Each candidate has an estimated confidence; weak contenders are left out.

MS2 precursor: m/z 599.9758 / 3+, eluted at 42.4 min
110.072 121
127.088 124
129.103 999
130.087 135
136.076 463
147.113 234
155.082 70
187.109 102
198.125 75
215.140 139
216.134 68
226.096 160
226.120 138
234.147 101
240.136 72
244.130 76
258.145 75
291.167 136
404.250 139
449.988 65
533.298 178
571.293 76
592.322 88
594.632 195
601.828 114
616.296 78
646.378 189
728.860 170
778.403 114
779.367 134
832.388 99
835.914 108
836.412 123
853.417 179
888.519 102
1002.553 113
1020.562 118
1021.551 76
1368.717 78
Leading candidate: KDVDSAYMNKIELGSK
How sure: 99%
Chemical formula: C77H128N20O27S
Calculated monoisotopic mass: 1796.8978 Da
Share of listed intensity explained: 56%
Source protein: Keratin, type II cytoskeletal 6A-like (LOC110090296, A0A6J0VBD4)
Position in protein: 287-302
Species: Pogona vitticeps
Observed mass: 1796.906 Da
Order taken from the database: K1-D2, V3-A6, N9-K10
Explained peaks: y1 = 147.11; y2 = 234.15; y3 = 291.17; y4 = 404.25; y5 = 533.30; y6 = 646.38; y8 = 888.52; b2 = 244.13; b6 = 616.30; b7 = 779.37; y1-H2O = 129.10; y1-NH3 = 130.09; y5-H2O(2+) = 258.15; b2-H2O = 226.12; a2 = 216.13; imm. Y = 136.08

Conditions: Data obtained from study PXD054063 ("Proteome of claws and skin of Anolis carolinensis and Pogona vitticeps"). The study covers Anolis carolinensis and Pogona vitticeps. Recorded for this sample: material: back skin. The digesting enzyme was trypsin. Instrument and fragmentation method: Orbitrap Exploris 480, HCD.